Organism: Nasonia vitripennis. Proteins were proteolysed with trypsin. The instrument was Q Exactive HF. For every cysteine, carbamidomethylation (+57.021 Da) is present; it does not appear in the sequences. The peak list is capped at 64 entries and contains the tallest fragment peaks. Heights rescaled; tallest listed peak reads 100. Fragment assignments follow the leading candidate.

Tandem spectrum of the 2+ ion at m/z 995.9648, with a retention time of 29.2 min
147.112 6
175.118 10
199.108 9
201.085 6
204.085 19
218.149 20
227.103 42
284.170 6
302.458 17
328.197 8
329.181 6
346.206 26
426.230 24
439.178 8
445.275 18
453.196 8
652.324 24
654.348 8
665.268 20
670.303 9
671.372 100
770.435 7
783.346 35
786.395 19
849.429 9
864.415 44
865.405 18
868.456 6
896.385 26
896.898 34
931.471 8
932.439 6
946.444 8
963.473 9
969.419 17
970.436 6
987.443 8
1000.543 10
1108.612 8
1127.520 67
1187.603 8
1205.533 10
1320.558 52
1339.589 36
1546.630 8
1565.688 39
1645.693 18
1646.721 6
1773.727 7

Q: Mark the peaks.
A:
y1	147.112
y2	218.149
y3	346.206
y4	445.275
y6	671.372
y7	786.395
y10	1127.520
y12	1339.589
y12++	670.303
y14	1565.688
y14++	783.346
y16++	896.385
b4	426.230
b6	652.324
b8	864.415
b11	1205.533
b12	1320.558
b14	1546.630
b15	1645.693
y3-H2O	328.197
y3-NH3	329.181
y6-NH3	654.348
parent-NH3++	987.443
int(PE-CO)	199.108
int(PE)	227.103
int(PEPD)	439.178
int(PEPE)	453.196

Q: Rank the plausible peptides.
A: KAPEPEPDPEDDPEVQAK
Estimated confidence: very high

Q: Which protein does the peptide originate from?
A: Protein stoned-A (A0A7M7QZ41), residues 97 to 114.